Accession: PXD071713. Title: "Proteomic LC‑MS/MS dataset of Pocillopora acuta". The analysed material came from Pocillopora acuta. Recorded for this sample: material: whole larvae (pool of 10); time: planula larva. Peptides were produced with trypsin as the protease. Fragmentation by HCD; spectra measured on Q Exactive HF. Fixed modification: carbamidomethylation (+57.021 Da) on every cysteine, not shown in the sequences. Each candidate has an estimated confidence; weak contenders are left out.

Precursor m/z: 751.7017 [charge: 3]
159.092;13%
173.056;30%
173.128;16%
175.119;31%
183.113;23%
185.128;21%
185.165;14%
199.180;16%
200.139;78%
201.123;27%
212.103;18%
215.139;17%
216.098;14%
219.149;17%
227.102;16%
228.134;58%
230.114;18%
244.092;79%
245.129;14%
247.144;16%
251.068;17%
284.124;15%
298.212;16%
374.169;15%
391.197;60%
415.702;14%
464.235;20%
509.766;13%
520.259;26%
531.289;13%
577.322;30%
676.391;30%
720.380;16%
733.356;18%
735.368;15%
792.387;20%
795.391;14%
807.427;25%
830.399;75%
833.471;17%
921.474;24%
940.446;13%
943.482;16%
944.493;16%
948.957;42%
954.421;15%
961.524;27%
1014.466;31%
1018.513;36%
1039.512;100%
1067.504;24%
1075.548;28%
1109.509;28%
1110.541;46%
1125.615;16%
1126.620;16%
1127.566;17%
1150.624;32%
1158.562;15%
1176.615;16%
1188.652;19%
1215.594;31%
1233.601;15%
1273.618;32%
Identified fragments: Imm-W (159.092), b2 (173.056), y1 (175.119), a3 (216.098), b3 (244.092), y7++ (415.702), y4 (531.289), y6 (733.356), y7 (830.399), y17-NH3++ (940.446), y8 (943.482), y8 iso1 (944.493), y17++ (948.957), y11 (1158.562), y12 (1215.594)
Sequence: DGAIPFWNHGGSAIPSDDQIR
Conf.: probable
Chemical formula: C99H145N29O32 | Calculated monoisotopic mass: 2252.0610 Da | Precursor error: +9.9 ppm | Bond coverage: 10 of 20 | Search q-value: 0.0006 | Measured neutral mass: 2252.083 Da | Stretches of unproven order: D1-G2, P5-H9, G11-A13, S16-D17, D18-I20